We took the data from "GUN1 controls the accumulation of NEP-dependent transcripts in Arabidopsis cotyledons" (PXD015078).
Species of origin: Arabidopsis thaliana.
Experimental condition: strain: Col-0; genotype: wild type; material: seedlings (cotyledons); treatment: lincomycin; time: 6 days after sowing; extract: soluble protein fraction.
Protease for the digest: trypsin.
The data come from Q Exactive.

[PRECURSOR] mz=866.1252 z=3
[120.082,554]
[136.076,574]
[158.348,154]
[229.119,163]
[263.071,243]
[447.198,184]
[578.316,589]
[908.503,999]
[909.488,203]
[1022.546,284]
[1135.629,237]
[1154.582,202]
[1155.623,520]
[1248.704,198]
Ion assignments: y8 at 908.503, y9 +N at 1022.546, y10 +L at 1135.629, y11 +L at 1248.704, b4 at 447.198, int DI at 229.119, int M[+15.9949]D at 263.071, imm Y at 136.076
Top candidate: ALM[+15.9949]DINESPVYVLLNPAINHTQK
P(correct): 0.60
Measured neutral mass: 2595.354 Da